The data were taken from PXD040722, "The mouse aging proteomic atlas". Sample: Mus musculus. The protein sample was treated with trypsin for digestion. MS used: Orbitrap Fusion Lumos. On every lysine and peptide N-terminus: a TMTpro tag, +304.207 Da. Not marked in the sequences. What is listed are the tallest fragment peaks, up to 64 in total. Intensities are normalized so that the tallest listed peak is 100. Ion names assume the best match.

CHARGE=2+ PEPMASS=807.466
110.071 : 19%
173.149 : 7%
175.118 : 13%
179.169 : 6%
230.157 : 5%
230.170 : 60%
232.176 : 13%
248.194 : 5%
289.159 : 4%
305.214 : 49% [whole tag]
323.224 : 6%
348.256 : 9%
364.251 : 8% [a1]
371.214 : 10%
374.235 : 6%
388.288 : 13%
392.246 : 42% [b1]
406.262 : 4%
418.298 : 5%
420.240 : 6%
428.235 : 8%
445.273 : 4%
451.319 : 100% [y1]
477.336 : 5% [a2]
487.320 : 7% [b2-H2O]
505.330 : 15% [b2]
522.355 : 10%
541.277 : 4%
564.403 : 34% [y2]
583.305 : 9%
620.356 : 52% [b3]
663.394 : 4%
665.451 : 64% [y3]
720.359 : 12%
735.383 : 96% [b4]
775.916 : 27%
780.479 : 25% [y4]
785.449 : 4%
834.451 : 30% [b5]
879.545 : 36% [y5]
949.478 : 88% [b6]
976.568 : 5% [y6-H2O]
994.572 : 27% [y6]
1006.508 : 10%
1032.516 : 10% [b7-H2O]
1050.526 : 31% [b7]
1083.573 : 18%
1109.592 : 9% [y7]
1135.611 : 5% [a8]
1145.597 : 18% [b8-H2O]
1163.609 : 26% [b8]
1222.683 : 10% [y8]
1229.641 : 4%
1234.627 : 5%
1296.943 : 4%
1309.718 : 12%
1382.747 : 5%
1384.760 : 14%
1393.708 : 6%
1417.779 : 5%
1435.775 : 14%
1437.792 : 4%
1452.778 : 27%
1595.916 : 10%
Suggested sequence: SLDDVDTLK, probability 0.99
Modifications: only the fixed ones | Molecular formula: C58[13C]14H122N12[15N]4O24 | Theoretical neutral mass: 1612.9169 Da | Source protein: ADP-ribosylation factor-like protein 15 (Arl15, Q8BGR6) | Protein positions: 176-184 | Protein's organism: Mus musculus | Observed mass: 1612.917 Da | Termini: one end was not made by the enzyme